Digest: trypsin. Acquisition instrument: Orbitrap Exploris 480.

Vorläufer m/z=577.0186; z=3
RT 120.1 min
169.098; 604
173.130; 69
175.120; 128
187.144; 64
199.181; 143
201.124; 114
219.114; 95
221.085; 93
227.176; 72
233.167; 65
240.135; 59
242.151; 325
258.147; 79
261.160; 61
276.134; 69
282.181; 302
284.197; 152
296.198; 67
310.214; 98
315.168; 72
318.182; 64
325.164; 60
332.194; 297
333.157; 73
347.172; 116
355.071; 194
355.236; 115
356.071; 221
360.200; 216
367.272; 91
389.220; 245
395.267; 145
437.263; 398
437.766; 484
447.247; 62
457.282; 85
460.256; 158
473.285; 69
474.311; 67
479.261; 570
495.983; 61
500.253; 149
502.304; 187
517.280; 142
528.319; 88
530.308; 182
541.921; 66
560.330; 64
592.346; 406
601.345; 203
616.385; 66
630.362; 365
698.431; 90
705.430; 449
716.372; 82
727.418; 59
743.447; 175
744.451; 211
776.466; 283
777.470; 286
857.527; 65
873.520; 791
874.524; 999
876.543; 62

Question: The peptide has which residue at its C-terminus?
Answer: Lysine, i.e. K.

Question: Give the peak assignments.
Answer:
ion	m/z
y3	332.19
y4	479.26
y4²⁺	240.14
y5	592.35
y6	705.43
y7	776.47
y8	873.52
y8²⁺	437.26
y14²⁺	744.45
b2	242.15
b3	389.22
b4	460.26
b6	630.36
b7	743.45
y2-NH3	258.15
y3-NH3	315.17
int. PA	169.10
int. LL-CO	199.18
int. FA	219.11
int. LL	227.18
int. IF-CO	233.17
int. IF	261.16
int. QF	276.13
int. LPA	282.18
int. IGL	284.20
int. IFG	318.18
int. FGQ	333.16
int. QFA	347.17
int. AIGL	355.24
int. LLPA	395.27
y7 isotope	777.47

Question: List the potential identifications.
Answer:
1) IQFAIGLLPAIIFGQK | 0.98

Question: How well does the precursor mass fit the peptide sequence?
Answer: By calculation the m/z is 577.0185, which means an error of +0.1 ppm.

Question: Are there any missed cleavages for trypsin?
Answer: Missed cleavages: none.

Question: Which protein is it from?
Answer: Phytoene dehydrogenase (PDS, Q6J213), residues 199 to 214.